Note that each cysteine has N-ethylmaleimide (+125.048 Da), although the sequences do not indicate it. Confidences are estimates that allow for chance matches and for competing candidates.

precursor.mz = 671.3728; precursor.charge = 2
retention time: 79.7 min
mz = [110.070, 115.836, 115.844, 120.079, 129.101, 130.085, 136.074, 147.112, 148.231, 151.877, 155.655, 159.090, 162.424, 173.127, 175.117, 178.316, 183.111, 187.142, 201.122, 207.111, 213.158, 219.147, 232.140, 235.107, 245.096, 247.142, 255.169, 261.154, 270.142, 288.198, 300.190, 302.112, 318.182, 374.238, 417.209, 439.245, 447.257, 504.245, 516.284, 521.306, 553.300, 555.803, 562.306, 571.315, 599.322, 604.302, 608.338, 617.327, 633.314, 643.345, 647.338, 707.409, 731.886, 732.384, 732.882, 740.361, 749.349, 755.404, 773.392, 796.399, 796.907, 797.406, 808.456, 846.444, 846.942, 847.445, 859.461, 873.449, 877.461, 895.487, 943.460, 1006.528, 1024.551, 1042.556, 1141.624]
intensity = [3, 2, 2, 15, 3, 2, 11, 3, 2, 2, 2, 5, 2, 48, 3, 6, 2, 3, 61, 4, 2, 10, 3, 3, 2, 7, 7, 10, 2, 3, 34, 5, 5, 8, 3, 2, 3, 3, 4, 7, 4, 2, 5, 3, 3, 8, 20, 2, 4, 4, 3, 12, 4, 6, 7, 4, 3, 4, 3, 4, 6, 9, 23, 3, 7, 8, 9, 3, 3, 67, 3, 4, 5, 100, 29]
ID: SLVFSTVSFIGGK (confident)
PTMs: none; Formula: C63H100N14O18; Monoisotopic mass: 1340.7340 Da; Error: -2.2 ppm; Bond coverage: 10 of 12
Peak annotations:
y1+	147.112
y3+	261.154
y4+	374.238
y5+	521.306
y6+	608.338
y7+	707.409
y8+	808.456
y9+	895.487
y10+	1042.556
y11+	1141.624
y11++	571.315
b2+	201.122
b3+	300.190
b4+	447.257
y1-H2O+	129.101
y1-NH3+	130.085
y9-H2O+	877.461
y9-H2O++	439.245
y10-H2O+	1024.551
y11-H2O++	562.306
b2-H2O+	183.111
b5-H2O+	516.284
b6-H2O+	617.327
a2+	173.127
internal FS-CO	207.111
internal LV	213.158
internal VF-CO	219.147
internal FS	235.107
internal VF	247.142
internal FIG	318.182
imm(F)	120.079

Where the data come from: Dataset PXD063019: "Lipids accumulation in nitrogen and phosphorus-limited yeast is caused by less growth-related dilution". The study's record names Yarrowia lipolytica and Rhodotorula toruloides. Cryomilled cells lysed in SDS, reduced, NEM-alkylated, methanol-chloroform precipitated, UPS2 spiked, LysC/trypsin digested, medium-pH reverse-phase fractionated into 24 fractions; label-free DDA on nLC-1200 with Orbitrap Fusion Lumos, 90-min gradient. Sample details: strain: IFO0880; material: cells; method: label-free data-dependent acquisition, Orbitrap Fusion Lumos. The enzyme used for digestion was trypsin. Ion dissociation was performed by HCD.